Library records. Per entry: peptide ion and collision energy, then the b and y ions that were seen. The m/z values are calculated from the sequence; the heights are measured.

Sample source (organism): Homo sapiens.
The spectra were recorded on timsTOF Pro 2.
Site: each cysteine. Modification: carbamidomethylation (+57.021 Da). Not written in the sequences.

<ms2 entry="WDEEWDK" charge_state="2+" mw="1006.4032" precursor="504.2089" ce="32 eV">
<mass>431.156 448.219 560.199 706.304 821.331</mass>
<y>47 94 100 70 51</y>
<label>"b3" "y3" "b4" "y5" "y6"</label>
</ms2>

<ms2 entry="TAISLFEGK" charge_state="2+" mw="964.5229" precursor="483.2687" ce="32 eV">
<mass>204.134 333.177 480.245 593.329 680.361 793.445 864.483</mass>
<y>69 66 91 77 83 100 69</y>
<label>"y2" "y3" "y4" "y5" "y6" "y7" "y8"</label>
</ms2>

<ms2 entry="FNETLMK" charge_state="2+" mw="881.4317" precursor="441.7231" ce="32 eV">
<mass>262.119 278.153 391.161 391.237 492.285 621.328 735.371</mass>
<y>75 92 85 73 9 100 62</y>
<label>"b2" "y2" "b3" "y3" "y4" "y5" "y6"</label>
</ms2>

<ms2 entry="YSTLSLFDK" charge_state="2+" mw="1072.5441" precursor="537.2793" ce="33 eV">
<mass>262.140 409.208 522.292 609.324 722.408 823.456 910.488</mass>
<y>50 38 21 45 24 100 61</y>
<label>"y2" "y3" "y4" "y5" "y6" "y7" "y8"</label>
</ms2>

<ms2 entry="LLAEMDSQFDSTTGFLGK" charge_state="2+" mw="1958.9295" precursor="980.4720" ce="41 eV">
<mass>227.175 298.213 317.218 427.255 464.287 558.296 622.356 673.323 723.404 760.355 810.436 888.413 925.463 1072.531 1150.509 1200.589 1287.622 1402.649 1662.732</mass>
<y>100 44 64 89 52 53 30 82 67 55 62 54 18 44 37 9 27 45 7</y>
<label>"b2" "b3" "y3" "b4" "y4" "b5" "y6" "b6" "y7" "b7" "y8" "b8" "y9" "y10" "b10" "y11" "y12" "y13" "y15"</label>
</ms2>

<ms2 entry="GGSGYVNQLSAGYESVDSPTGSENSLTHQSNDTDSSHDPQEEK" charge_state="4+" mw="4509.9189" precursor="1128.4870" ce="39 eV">
<mass>422.167 521.235 630.309 763.337 876.421 1034.490 1370.582 1471.611</mass>
<y>85 82 94 63 100 34 87 57</y>
<label>"b5" "b6" "y5" "b8" "b9" "b11" "y25++" "y27++"</label>
</ms2>

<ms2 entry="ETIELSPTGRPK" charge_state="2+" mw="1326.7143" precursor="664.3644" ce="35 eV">
<mass>231.098 244.166 344.182 400.267 457.288 473.224 558.336 586.308 655.389 673.340 742.421 855.505 928.462 984.547 1084.563 1097.631</mass>
<y>29 23 19 15 11 12 22 11 100 16 67 49 7 22 6 21</y>
<label>"b2" "y2" "b3" "y3" "y4" "b4" "y5" "b5" "y6" "b6" "y7" "y8" "b9" "y9" "b10" "y10"</label>
</ms2>

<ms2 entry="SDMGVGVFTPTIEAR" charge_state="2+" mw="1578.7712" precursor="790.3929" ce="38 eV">
<mass>375.199 391.128 490.197 547.218 589.330 646.286 686.383 787.431 793.355 934.499 1033.568 1090.589 1189.658</mass>
<y>91 59 53 40 46 70 52 37 24 64 74 100 8</y>
<label>"y3" "b4" "b5" "b6" "y5" "b7" "y6" "y7" "b8" "y8" "y9" "y10" "y11"</label>
</ms2>

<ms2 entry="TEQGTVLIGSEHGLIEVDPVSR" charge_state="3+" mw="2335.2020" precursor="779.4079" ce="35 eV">
<mass>231.098 359.156 416.178 458.272 517.225 573.299 611.333 616.294 672.367 719.370 729.378 747.881 801.410 804.423 860.965 899.483 910.499 914.494 961.023 989.534 1027.578 1053.563 1081.552 1084.600 1221.659 1494.755</mass>
<y>96 65 64 50 96 56 70 70 64 93 92 100 80 70 55 52 77 59 72 54 53 74 38 35 23 9</y>
<label>"b2" "b3" "b4" "y4" "b5" "y5" "y11++" "b6" "y6" "y13++" "b7" "y14++" "y7" "y15++" "y16++" "b9" "y17++" "y8" "y18++" "y19++" "y9" "y20++" "b21++" "y10" "y11" "y14"</label>
</ms2>

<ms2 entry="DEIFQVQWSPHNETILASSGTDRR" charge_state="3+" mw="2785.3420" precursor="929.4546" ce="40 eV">
<mass>245.077 331.220 358.161 389.694 481.754 505.229 538.296 633.288 653.341 710.363 732.356 827.419 860.415 870.935 963.974 1028.004 1046.494 1077.538 1133.526 1215.101 1228.572</mass>
<y>44 51 99 72 100 51 74 62 62 36 62 70 23 83 61 79 39 7 17 74 40</y>
<label>"b2" "y2" "b3" "y7++" "y9++" "b4" "y10++" "b5" "y12++" "y13++" "b6" "y15++" "b7" "y16++" "y17++" "y18++" "b8" "y19++" "b9" "y21++" "b22++"</label>
</ms2>

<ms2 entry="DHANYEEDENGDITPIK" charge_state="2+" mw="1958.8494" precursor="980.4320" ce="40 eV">
<mass>357.250 438.173 571.381 601.237 730.279 974.349 1101.542 1230.585 1359.627 1603.614</mass>
<y>43 100 66 38 60 43 24 23 34 38</y>
<label>"y3" "b4" "y5" "b5" "b6" "b8" "y10" "y11" "y12" "b14"</label>
</ms2>

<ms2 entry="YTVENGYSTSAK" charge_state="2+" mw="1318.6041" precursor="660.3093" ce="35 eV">
<mass>265.118 493.229 493.262 656.325 713.346 827.357 827.389 956.432 1055.500 1156.548</mass>
<y>50 49 90 100 25 65 72 67 43 62</y>
<label>"b2" "b4" "y5" "y6" "y7" "b7" "y8" "y9" "y10" "y11"</label>
</ms2>

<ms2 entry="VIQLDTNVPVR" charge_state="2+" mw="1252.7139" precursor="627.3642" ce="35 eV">
<mass>341.218 470.309 584.352 784.420 800.426 883.488 913.510 1041.569</mass>
<y>92 100 27 75 20 46 41 71</y>
<label>"b3" "y4" "y5" "b7" "y7" "b8" "y8" "y9"</label>
</ms2>